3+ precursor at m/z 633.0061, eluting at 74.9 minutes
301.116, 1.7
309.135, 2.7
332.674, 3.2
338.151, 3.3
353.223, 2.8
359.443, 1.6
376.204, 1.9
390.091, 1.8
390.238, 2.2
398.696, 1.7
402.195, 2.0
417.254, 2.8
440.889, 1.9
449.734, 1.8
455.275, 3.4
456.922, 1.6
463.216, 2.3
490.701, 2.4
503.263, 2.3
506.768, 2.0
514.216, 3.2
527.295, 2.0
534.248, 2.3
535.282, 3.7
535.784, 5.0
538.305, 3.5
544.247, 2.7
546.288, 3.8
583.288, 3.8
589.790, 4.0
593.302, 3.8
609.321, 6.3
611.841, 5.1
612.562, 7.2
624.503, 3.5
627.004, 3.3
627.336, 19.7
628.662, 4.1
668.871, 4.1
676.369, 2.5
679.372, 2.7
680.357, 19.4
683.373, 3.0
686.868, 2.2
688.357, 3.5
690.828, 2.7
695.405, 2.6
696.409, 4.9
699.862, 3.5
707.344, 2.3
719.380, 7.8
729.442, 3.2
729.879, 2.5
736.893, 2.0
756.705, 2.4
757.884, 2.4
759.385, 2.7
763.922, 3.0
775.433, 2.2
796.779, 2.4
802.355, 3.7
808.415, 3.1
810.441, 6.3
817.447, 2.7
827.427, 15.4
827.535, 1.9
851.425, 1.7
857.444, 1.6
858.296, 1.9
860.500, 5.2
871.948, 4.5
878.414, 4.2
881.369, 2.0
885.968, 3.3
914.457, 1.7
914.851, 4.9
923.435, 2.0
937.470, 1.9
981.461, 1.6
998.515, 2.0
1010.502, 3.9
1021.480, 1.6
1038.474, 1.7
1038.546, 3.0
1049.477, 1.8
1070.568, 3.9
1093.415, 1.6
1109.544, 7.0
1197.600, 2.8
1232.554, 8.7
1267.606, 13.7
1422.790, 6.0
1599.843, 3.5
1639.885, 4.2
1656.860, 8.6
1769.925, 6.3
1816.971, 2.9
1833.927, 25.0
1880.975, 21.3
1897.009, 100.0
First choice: EQIMVLNNKFASFIDK
How sure: 90%
Mods: none
Molecular formula: C86H137N21O25S
Calculated mass: 1895.9815 Da
Error: +7.9 ppm
Cleavages seen: 6 of 15
Taxon: Homo sapiens
Precursor neutral mass: 1895.996 Da
Residues whose order the peaks leave open: E1-Q2, I3-N7, N8-K9, F13-K16
Marked peaks:
m/z 535.282: y9(2+)
m/z 535.784: b9(2+)
m/z 583.288: b5-18
m/z 609.321: y5
m/z 627.004: parent-18(3+)
m/z 680.357: y6
m/z 688.357: b12(2+)
m/z 827.427: y7
m/z 1070.568: b9
m/z 1639.885: y14
Looks chimeric with: KNGGLGHM(+15.99)NIALLSDLTK, charge 3, m/z 633.34; its peaks: b6 527.295, y8 860.500, b11 1109.544, y17 1769.925

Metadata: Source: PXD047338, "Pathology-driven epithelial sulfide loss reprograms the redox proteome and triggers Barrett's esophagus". Organism: Homo sapiens. The sample: material: esophageal biopsy. Protease for the digest: trypsin. Tandem mass spectra were obtained on timsTOF Pro 2.